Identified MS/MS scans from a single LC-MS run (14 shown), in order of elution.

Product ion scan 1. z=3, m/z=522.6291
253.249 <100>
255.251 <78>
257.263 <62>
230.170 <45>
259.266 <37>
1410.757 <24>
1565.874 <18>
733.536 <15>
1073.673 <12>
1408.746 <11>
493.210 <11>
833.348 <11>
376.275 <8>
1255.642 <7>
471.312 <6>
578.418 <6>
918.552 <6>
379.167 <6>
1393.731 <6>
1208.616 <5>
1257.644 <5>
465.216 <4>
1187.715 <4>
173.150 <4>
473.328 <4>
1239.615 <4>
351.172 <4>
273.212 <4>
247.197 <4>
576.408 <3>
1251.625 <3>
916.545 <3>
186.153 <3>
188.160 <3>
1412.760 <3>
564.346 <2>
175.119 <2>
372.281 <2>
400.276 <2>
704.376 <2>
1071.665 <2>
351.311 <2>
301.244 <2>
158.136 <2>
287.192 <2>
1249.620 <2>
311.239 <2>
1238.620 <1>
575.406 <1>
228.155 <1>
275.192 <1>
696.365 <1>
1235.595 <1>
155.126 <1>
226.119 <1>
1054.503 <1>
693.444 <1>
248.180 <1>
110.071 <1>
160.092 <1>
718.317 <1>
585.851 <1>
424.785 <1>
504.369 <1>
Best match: [+229.1629]-C[+45.9877]NPQDK[+229.1629]K[+229.1629]
Assignment confidence: 90%
Fragment ions:
376.275: y1
733.536: y2
424.785: y3 2+
1073.673: y5
1187.715: y6
379.167: b1
493.210: b2
718.317: b4
833.348: b5
585.851: y6-NH3 2+
351.172: a1
465.216: a2
1565.874: precursor
230.170: intact tag

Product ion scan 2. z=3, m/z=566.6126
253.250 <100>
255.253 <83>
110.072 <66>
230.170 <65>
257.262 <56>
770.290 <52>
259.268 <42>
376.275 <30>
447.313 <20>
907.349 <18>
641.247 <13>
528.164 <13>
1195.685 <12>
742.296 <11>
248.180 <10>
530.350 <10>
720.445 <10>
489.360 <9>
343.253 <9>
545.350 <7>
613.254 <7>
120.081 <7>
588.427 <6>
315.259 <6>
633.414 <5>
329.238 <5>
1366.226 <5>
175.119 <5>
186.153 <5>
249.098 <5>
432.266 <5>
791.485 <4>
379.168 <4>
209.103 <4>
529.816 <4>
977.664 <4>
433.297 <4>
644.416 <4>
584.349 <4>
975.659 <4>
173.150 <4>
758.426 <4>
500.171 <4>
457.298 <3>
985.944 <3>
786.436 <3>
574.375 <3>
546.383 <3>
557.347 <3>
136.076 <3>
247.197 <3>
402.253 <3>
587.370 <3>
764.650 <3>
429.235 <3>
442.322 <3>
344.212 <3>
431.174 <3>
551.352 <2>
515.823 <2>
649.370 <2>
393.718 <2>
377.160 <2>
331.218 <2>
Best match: [+229.1629]-C[+45.9877]C[+45.9877]LEHASSVAK[+229.1629]
Assignment confidence: 90%
Taxon: Pisum sativum
Fragment ions:
376.275: y1
447.313: y2
546.383: y3
633.414: y4
720.445: y5
791.485: y6
379.168: b1
528.164: b2
641.247: b3
770.290: b4
907.349: b5
500.171: a2
613.254: a3
742.296: a4
110.072: immonium H
230.170: intact tag

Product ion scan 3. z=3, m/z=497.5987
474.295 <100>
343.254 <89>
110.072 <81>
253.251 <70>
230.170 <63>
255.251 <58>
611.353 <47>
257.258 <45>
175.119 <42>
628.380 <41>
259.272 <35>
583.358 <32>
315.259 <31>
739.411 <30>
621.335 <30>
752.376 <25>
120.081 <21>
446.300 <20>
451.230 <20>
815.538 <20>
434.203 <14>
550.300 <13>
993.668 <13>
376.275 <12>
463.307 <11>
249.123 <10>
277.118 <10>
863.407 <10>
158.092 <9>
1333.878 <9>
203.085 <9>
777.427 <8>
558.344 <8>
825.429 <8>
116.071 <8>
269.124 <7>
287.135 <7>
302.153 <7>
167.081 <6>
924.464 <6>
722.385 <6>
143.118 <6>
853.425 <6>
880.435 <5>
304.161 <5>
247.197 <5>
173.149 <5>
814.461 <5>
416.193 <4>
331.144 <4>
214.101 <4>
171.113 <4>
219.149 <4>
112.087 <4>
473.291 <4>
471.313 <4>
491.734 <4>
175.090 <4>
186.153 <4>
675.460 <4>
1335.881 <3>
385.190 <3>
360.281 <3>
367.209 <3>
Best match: (+229.16)-LMHQMAVFER
Assignment confidence: 99%
Theoretical neutral mass: 1489.7737 Da
Error: +0.4 ppm
Taxon: Pisum sativum
Fragment ions:
175.119: y1
304.161: y2
451.230: y3
550.300: y4
621.335: y5
752.376: y6
880.435: y7
343.254: b1
474.295: b2
611.353: b3
739.411: b4
158.092: y1-NH3
287.135: y2-NH3
434.203: y3-NH3
863.407: y7-NH3
722.385: b4-NH3
853.425: b5-NH3
924.464: b6-NH3
315.259: a1
446.300: a2
583.358: a3
143.118: int. AV-CO
171.113: int. AV
175.090: int. MA-CO
203.085: int. MA
249.123: int. FE-CO
277.118: int. FE
302.153: int. MAV
331.144: int. QMA
110.072: immonium H
112.087: immonium R-NH3
120.081: immonium F
230.170: intact tag

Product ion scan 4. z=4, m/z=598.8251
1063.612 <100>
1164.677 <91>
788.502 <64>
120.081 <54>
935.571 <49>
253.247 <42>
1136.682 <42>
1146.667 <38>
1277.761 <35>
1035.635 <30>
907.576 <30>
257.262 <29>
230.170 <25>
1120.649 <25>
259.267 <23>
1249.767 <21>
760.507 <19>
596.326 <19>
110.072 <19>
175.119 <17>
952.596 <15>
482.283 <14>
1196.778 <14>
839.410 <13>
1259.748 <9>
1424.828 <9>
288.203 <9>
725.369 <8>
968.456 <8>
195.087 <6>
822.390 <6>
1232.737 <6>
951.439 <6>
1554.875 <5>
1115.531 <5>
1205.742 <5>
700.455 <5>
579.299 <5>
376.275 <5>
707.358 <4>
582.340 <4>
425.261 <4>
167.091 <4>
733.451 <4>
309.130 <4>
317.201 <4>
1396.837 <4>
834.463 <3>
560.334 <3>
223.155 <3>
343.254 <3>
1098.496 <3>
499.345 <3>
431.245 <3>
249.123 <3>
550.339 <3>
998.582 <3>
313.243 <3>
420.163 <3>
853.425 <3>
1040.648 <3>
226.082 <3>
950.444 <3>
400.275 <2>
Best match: (+229.16)-SNK(+229.16)FQTLFENENGHIR
Assignment confidence: 99%
Theoretical neutral mass: 2391.2701 Da
Error: +0.5 ppm
Fragment ions:
175.119: y1
288.203: y2
425.261: y3
482.283: y4
596.326: y5
725.369: y6
839.410: y7
968.456: y8
1115.531: y9
317.201: b1
431.245: b2
788.502: b3
935.571: b4
1164.677: b6
1277.761: b7
1424.828: b8
834.463: b10 2+
579.299: y5-NH3
707.358: y6-H2O
822.390: y7-NH3
950.444: y8-H2O
1098.496: y9-NH3
1146.667: b6-H2O
1259.748: b7-H2O
760.507: a3
907.576: a4
1136.682: a6
1249.767: a7
1396.837: a8
167.091: int. GH-CO
195.087: int. GH
309.130: int. NGH
110.072: immonium H
120.081: immonium F
230.170: intact tag

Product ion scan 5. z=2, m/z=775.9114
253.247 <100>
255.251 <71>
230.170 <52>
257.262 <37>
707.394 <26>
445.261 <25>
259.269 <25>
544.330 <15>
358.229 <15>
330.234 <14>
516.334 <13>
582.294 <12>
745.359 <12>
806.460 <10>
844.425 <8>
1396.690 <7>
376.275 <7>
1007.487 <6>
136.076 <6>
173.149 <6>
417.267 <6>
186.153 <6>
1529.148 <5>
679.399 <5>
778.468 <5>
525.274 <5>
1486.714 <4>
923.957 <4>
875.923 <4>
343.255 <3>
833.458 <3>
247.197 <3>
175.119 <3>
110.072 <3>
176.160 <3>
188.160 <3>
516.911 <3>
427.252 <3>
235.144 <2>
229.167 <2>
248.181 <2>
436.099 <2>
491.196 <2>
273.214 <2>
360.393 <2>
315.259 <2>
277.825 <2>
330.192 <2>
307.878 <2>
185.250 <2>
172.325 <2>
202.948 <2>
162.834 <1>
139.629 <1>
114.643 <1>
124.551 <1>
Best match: [+229.1629]-QSVYVYGC[+45.9877]K[+229.1629]
Assignment confidence: 90%
Taxon: Pisum sativum
Fragment ions:
376.275: y1
525.274: y2
582.294: y3
745.359: y4
844.425: y5
1007.487: y6
358.229: b1
445.261: b2
544.330: b3
707.394: b4
806.460: b5
427.252: b2-H2O
330.234: a1
417.267: a2
516.334: a3
679.399: a4
778.468: a5
136.076: immonium Y
230.170: intact tag

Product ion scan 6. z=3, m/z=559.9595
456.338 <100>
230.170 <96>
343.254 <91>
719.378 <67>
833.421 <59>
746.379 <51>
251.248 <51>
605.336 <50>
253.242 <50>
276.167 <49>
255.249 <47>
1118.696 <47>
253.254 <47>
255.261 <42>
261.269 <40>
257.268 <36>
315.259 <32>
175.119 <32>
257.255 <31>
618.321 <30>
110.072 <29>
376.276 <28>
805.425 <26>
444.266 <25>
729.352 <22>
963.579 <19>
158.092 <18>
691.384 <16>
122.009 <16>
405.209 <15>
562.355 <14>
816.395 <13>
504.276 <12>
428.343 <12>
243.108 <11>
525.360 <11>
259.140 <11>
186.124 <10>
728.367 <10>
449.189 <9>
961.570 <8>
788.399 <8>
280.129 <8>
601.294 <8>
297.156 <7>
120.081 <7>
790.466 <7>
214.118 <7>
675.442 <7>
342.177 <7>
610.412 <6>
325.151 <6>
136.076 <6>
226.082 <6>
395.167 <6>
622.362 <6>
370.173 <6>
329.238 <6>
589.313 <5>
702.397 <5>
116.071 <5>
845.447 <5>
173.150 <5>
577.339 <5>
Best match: [+229.1629]-LLC[+45.9877]NNVQNVETR
Assignment confidence: 90%
Taxon: Pisum sativum
Fragment ions:
175.119: y1
276.167: y2
405.209: y3
504.276: y4
618.321: y5
746.379: y6
845.447: y7
343.254: b1
456.338: b2
605.336: b3
719.378: b4
833.421: b5
158.092: y1-NH3
259.140: y2-NH3
601.294: y5-NH3
728.367: y6-H2O
729.352: y6-NH3
816.395: b5-NH3
315.259: a1
428.343: a2
577.339: a3
691.384: a4
805.425: a5
186.124: int. NV-CO
214.118: int. NV
243.108: int. QN
342.177: int. NVQ
230.170: intact tag

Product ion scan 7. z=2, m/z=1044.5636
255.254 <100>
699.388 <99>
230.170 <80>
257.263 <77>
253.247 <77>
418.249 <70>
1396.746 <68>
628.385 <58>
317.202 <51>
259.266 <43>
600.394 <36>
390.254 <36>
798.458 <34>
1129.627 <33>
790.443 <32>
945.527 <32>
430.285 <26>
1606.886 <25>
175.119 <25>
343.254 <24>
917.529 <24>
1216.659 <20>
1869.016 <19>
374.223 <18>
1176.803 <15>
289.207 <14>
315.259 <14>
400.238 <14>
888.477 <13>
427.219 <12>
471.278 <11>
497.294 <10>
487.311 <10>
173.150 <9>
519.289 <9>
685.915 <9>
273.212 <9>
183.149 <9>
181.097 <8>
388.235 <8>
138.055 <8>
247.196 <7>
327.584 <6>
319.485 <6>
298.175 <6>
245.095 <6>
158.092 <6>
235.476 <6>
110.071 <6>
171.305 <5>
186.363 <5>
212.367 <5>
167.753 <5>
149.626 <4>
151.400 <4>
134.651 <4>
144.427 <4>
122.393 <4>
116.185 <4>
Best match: (+229.16)-STPLPM(+15.99)SPLESLASSAVR
Assignment confidence: 90%
Theoretical neutral mass: 2087.1135 Da
Error: -0.4 ppm
Taxon: Pisum sativum
Fragment ions:
175.119: y1
519.289: y5
790.443: y8
1129.627: y11
1216.659: y12
317.202: b1
418.249: b2
628.385: b4
158.092: y1-NH3
1396.746: y14-CH4SO
1606.886: y16-CH4SO
400.238: b2-H2O
497.294: b3-H2O
289.207: a1
390.254: a2
487.311: a3
600.394: a4
298.175: int. SPL
427.219: int. SPLE
230.170: intact tag

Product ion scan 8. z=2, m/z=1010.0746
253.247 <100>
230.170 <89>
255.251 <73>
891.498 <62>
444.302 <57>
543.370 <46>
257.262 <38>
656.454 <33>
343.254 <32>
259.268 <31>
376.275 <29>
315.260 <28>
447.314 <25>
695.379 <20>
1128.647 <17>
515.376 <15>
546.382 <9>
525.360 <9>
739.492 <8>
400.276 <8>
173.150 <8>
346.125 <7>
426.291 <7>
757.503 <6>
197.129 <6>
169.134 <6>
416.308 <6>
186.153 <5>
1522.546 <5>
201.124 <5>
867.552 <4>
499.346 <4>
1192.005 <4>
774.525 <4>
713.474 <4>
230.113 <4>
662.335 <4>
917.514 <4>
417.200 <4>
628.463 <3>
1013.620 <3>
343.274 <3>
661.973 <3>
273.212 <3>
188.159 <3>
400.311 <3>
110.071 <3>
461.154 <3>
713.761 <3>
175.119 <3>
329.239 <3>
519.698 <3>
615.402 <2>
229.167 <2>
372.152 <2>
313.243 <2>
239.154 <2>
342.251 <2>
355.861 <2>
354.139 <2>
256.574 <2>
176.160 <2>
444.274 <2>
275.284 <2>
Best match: [+229.1629]-ITVITQGADPVC[+45.9877]VAK[+229.1629]
Assignment confidence: 90%
Taxon: Pisum sativum
Fragment ions:
376.275: y1
447.314: y2
546.382: y3
695.379: y4
891.498: y6
343.254: b1
444.302: b2
543.370: b3
656.454: b4
757.503: b5
1013.620: b8
1128.647: b9
426.291: b2-H2O
525.360: b3-H2O
739.492: b5-H2O
867.552: b6-H2O
315.260: a1
416.308: a2
515.376: a3
628.463: a4
169.134: int. PV-CO
197.129: int. PV
201.124: int. TV
230.113: int. TQ
346.125: int. PVC[+45.9877]
372.152: int. QGAD
461.154: int. DPVC[+45.9877]
230.170: intact tag

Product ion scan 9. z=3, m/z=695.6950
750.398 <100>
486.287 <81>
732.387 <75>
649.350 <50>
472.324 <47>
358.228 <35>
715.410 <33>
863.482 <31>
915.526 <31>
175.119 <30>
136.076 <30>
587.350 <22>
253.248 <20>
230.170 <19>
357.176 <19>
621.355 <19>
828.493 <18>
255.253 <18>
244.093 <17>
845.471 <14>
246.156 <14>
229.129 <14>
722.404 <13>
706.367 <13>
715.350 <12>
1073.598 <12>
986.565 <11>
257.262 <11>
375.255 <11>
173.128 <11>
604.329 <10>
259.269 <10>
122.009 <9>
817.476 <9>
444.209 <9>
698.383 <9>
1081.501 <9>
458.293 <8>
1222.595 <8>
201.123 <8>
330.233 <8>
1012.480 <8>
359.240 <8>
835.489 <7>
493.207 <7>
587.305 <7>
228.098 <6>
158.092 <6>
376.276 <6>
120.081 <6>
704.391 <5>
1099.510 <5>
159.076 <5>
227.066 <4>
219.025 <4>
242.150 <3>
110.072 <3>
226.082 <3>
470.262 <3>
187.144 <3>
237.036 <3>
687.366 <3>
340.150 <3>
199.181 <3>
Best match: [+229.1629]-QQYTLC[+45.9877]SASLQDIIAR
Assignment confidence: 90%
Fragment ions:
175.119: y1
246.156: y2
359.240: y3
472.324: y4
587.350: y5
715.410: y6
828.493: y7
915.526: y8
986.565: y9
1073.598: y10
1222.595: y11
358.228: b1
486.287: b2
649.350: b3
750.398: b4
863.482: b5
1012.480: b6
1099.510: b7
158.092: y1-NH3
229.129: y2-NH3
698.383: y6-NH3
732.387: b4-H2O
845.471: b5-H2O
1081.501: b7-H2O
330.233: a1
458.293: a2
621.355: a3
722.404: a4
835.489: a5
159.076: int. SA
173.128: int. SL-CO
201.123: int. SL
219.025: int. C[+45.9877]S-H2O
237.036: int. C[+45.9877]S
242.150: int. LQ
244.093: int. QD
357.176: int. LQD
444.209: int. SLQD
470.262: int. LQDI
136.076: immonium Y
230.170: intact tag

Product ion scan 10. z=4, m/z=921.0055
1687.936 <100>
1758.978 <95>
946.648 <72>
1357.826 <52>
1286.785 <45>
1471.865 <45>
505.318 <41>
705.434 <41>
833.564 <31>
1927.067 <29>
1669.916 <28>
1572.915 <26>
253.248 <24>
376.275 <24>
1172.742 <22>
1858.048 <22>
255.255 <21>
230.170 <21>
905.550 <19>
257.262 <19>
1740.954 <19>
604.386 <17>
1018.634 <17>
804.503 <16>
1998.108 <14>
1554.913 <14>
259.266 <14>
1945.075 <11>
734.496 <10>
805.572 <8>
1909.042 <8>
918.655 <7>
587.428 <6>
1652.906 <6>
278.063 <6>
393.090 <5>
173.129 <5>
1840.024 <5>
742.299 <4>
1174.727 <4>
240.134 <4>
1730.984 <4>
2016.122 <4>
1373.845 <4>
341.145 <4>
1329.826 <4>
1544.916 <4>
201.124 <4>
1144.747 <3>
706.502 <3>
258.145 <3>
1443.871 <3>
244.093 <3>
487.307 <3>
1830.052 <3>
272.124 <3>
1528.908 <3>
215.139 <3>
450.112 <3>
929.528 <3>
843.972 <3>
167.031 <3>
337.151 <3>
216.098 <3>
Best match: [+229.1629]-K[+229.1629]FVLPENANTDAVSAVC[+45.9877]QDGVLTVTVEK[+229.1629]
Assignment confidence: 90%
Taxon: Pisum sativum
Fragment ions:
376.275: y1
505.318: y2
604.386: y3
705.434: y4
804.503: y5
905.550: y6
1018.634: y7
1174.727: y9
587.428: b1
734.496: b2
833.564: b3
946.648: b4
1172.742: b6
1286.785: b7
1357.826: b8
1471.865: b9
1572.915: b10
1687.936: b11
1758.978: b12
1858.048: b13
929.528: b13 2+
1945.075: b14
2016.122: b15
487.307: y2-H2O
1554.913: b10-H2O
1740.954: b12-H2O
1840.024: b13-H2O
1927.067: b14-H2O
1998.108: b15-H2O
706.502: a2
805.572: a3
918.655: a4
1144.747: a6
1329.826: a8
1443.871: a9
1544.916: a10
1730.984: a12
1830.052: a13
173.129: int. TV-CO
201.124: int. TV
215.139: int. LT
216.098: int. NT
240.134: int. AVS-H2O
244.093: int. EN
258.145: int. AVS
272.124: int. DGV
278.063: int. C[+45.9877]Q
341.145: int. PEN
393.090: int. C[+45.9877]QD
450.112: int. C[+45.9877]QDG
230.170: intact tag

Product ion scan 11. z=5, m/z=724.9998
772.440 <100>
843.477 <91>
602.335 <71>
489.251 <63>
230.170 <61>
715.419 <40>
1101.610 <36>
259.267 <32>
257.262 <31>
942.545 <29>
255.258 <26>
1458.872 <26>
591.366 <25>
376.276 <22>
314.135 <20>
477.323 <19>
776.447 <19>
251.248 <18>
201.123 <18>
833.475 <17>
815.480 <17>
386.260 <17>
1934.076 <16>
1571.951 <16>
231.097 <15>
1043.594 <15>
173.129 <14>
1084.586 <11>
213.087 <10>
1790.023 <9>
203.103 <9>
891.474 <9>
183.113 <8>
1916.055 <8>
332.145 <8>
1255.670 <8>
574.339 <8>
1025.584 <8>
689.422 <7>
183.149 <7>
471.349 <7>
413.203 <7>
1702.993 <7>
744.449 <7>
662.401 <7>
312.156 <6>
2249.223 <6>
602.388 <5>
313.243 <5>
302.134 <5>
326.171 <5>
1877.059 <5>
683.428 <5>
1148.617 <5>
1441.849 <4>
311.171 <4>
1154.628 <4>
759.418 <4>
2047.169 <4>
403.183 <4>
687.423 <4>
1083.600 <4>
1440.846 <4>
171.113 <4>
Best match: (+229.16)-GSDILGAVTETVSDIGSSMIK(+229.16)PIDNANTK(+229.16)
Assignment confidence: 99%
Theoretical neutral mass: 3619.9587 Da
Error: +1.1 ppm
Fragment ions:
376.276: y1
477.323: y2
591.366: y3
662.401: y4
776.447: y5
891.474: y6
1101.610: y8
1458.872: y9
1571.951: y10
1702.993: y11
1790.023: y12
1877.059: y13
1934.076: y14
2047.169: y15
2249.223: y17
489.251: b3
602.335: b4
715.419: b5
772.440: b6
843.477: b7
942.545: b8
1043.594: b9
574.339: y3-NH3
759.418: y5-NH3
1083.600: y8-H2O
1084.586: y8-NH3
1440.846: y9-H2O
1441.849: y9-NH3
1916.055: y14-H2O
1025.584: b9-H2O
1154.628: b10-H2O
1255.670: b11-H2O
687.423: a5
744.449: a6
815.480: a7
171.113: int. LG
173.129: int. VT-CO
183.113: int. VT-H2O
201.123: int. VT
203.103: int. TE-CO
213.087: int. TE-H2O
231.097: int. TE
302.134: int. VSD
314.135: int. TET-H2O
326.171: int. PID
332.145: int. TET
403.183: int. TVSD
471.349: int. IK(+229.16)
602.388: int. MIK(+229.16)
683.428: int. K(+229.16)PID
689.422: int. SMIK(+229.16)
230.170: intact tag

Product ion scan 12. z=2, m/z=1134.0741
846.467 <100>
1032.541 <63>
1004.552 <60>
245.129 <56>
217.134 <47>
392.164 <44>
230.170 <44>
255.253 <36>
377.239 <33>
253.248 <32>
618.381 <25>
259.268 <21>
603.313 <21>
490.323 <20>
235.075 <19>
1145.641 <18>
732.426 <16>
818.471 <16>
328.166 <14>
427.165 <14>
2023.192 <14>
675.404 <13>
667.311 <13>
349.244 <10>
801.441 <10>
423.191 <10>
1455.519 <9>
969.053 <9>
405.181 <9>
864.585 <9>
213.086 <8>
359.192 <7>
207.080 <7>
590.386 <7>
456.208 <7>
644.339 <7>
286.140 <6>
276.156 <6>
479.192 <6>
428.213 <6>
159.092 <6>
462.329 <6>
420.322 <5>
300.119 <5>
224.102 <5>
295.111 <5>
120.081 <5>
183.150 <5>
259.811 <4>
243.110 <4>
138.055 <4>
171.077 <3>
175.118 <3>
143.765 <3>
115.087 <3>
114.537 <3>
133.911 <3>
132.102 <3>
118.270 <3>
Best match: (+229.16)-FLQGGNWIPDSGVPFM(+15.99)SGI
Assignment confidence: 99%
Theoretical neutral mass: 2266.1295 Da
Error: +1.8 ppm
Taxon: Pisum sativum
Fragment ions:
132.102: y1
276.156: y3
423.191: y4
667.311: y6
377.239: b1
490.323: b2
618.381: b3
675.404: b4
732.426: b5
846.467: b6
1032.541: b7
1145.641: b8
359.192: y4-CH4SO
405.181: y4-H2O
603.313: y6-CH4SO
349.244: a1
462.329: a2
590.386: a3
818.471: a6
1004.552: a7
243.110: int. QGG
300.119: int. PDS
392.164: int. PFM(+15.99)
456.208: int. PDSGV
479.192: int. PFM(+15.99)S
120.081: immonium F
159.092: immonium W
230.170: intact tag

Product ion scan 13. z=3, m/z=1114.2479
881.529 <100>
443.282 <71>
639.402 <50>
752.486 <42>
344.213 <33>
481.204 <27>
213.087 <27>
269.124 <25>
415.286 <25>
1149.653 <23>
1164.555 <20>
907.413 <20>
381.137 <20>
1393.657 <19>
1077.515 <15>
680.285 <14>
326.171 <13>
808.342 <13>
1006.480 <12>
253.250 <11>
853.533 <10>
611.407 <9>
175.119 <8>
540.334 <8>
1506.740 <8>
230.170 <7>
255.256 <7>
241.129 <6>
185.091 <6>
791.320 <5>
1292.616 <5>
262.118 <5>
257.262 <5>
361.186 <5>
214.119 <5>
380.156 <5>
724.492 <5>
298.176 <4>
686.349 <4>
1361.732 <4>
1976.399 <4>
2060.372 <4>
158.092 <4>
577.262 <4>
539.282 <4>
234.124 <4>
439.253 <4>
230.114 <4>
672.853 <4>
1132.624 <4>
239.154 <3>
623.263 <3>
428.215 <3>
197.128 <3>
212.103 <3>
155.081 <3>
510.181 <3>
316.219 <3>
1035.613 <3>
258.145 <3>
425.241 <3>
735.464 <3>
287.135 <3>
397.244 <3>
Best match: [+229.1629]-NVPVIEPGNPDIVNFITQSAVVQGLEGC[+45.9877]R
Assignment confidence: 90%
Fragment ions:
175.119: y1
381.137: y3
510.181: y4
623.263: y5
680.285: y6
808.342: y7
907.413: y8
1006.480: y9
1077.515: y10
1164.555: y11
1292.616: y12
1393.657: y13
1506.740: y14
344.213: b1
443.282: b2
540.334: b3
639.402: b4
752.486: b5
881.529: b6
1035.613: b8
1149.653: b9
1361.732: b11
158.092: y1-NH3
791.320: y7-NH3
735.464: b5-NH3
1132.624: b9-NH3
316.219: a1
415.286: a2
611.407: a4
724.492: a5
853.533: a6
155.081: int. PG
185.091: int. PD-CO
197.128: int. VP
212.103: int. NP
213.087: int. PD
214.119: int. VN
230.114: int. TQ
234.124: int. NF-CO
258.145: int. SAV
262.118: int. NF
269.124: int. PGN
287.135: int. QSA
326.171: int. PDI
361.186: int. VNF
425.241: int. PDIV
428.215: int. QGLE
439.253: int. PVIE
481.204: int. PGNPD
539.282: int. PDIVN
686.349: int. PDIVNF
230.170: intact tag

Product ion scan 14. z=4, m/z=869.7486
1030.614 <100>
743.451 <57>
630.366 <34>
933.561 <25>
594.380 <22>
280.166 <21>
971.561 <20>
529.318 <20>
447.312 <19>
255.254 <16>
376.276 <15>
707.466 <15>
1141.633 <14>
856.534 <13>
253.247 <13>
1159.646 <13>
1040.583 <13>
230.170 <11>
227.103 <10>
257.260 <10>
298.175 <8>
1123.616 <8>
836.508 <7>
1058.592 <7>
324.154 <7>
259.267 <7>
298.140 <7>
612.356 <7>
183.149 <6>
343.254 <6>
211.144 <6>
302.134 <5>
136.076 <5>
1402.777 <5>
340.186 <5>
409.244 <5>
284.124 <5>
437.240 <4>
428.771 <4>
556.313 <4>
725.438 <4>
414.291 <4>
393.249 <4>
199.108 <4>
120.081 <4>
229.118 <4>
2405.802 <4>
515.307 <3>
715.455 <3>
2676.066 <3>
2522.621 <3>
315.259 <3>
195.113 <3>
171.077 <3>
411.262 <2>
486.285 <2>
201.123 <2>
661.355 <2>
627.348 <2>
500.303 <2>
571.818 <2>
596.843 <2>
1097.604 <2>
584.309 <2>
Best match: (+229.16)-IADTILDSTPLSIYSVDSVLLPPELFAK(+229.16)
Assignment confidence: 99%
Theoretical neutral mass: 3474.9519 Da
Error: +3.9 ppm
Taxon: Pisum sativum
Fragment ions:
376.276: y1
447.312: y2
594.380: y3
707.466: y4
836.508: y5
933.561: y6
1030.614: y7
343.254: b1
414.291: b2
529.318: b3
630.366: b4
743.451: b5
856.534: b6
971.561: b7
1058.592: b8
1159.646: b9
612.356: b4-H2O
725.438: b5-H2O
1040.583: b8-H2O
1141.633: b9-H2O
315.259: a1
715.455: a5
183.149: int. PL-CO
195.113: int. PP
199.108: int. TP
201.123: int. LS
211.144: int. PL
227.103: int. PE
229.118: int. LD
280.166: int. PLS-H2O
284.124: int. SVD-H2O
298.175: int. PLS
302.134: int. SVD
324.154: int. PPE
340.186: int. PEL
411.262: int. PLSI
437.240: int. LPPE
584.309: int. PPELF
661.355: int. PLSIYS
120.081: immonium F
136.076: immonium Y
230.170: intact tag

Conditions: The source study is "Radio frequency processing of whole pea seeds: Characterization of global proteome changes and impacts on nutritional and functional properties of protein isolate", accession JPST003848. Biological source: Lathyrus oleraceus subsp. oleraceus. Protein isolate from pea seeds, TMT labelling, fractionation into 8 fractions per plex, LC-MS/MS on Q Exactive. Experimental condition: material: seed protein isolate. Protein cleavage by trypsin. Run on Q Exactive.